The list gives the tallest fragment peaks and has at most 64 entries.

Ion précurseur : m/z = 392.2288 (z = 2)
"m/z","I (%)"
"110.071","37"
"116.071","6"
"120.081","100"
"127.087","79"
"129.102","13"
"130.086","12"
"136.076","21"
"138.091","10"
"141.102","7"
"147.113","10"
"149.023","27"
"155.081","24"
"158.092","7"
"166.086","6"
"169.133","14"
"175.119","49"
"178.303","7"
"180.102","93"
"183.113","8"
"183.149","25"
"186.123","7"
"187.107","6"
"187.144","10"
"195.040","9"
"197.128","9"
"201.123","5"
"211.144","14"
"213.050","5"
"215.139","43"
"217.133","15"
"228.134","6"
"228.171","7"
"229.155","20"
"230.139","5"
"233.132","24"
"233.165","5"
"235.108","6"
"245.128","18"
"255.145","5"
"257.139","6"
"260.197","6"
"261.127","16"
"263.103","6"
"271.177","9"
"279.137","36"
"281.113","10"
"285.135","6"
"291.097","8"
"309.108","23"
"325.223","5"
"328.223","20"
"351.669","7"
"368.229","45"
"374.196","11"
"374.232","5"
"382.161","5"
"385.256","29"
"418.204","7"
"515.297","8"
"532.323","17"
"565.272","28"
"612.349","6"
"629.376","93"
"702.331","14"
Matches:
1. GPPFPIR (prob. 95%)
Mods: none | Calculated monoisotopic mass: 782.4439 Da | Share of listed intensity explained: 39% | Bond coverage: 4 of 6 | Measured neutral mass: 782.443 Da | Termini: one end was not made by the enzyme | Stretches of unproven order: G1-P2, P5-I6
Fragment assignments: y1 175.119, y3 385.256, y4 532.323, y5 629.376, b2 155.081, y1-NH3 158.092, y2-NH3 271.177, y3-NH3 368.229, y4-NH3 515.297, y5-NH3 612.349, a2 127.087, imm(F) 120.081

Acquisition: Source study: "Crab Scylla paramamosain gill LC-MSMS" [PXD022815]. This one is from Scylla paramamosain. Protein cleavage by trypsin. Recorded with HCD fragmentation (instrument: Orbitrap Fusion Lumos).